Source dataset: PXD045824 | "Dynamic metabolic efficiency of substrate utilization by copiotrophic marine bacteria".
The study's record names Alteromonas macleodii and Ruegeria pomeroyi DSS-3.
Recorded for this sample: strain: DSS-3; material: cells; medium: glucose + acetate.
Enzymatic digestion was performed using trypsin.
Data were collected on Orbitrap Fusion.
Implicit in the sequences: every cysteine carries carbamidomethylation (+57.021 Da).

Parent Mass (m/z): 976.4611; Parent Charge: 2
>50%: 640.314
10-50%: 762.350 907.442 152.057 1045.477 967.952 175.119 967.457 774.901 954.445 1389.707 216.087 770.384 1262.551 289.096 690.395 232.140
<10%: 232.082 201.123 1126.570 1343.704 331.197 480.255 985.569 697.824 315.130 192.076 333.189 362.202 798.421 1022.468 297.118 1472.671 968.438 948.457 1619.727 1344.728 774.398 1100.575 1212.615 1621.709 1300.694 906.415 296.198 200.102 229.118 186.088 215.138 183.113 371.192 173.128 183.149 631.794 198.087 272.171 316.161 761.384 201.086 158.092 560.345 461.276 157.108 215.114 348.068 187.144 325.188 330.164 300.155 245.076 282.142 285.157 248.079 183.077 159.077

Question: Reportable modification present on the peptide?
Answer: No.

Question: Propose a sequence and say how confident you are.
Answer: VTIDEDTRDGCPLFTGR
Estimated probability: 0.99

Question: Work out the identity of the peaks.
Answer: y1 +R 175.119, y2 +G 232.140, y3 +T 333.189, y4 +F 480.255, y6 +PL 690.395, y8 +GC 907.442, y9 +D 1022.468, y11²⁺ +TR 640.314, y12²⁺ +D 697.824, y13²⁺ +E 762.350, b2 +VT 201.123, b9 1045.477, b13 1472.671, b14 +F 1619.727, y1-H2O 157.108, y1-NH3 158.092, y2-NH3 215.114, y3-NH3 316.161, y11-NH3²⁺ 631.794, y14-NH3 1621.709, b2-H2O 183.113, b3-H2O 296.198, a2 173.128, parent-H2O²⁺ 967.457, parent-NH3²⁺ 967.952, internal TG 159.077, internal TI-CO 187.144, internal TI 215.138, internal ID 229.118, internal DE 245.076, internal TID 330.164

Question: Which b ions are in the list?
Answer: b2, b9, b13 and b14.

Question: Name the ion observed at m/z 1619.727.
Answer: The ion b14 gives the peak at m/z 1619.727; it corresponds to the first 14 residues (VTIDEDTRDGCPLF), charge 1+.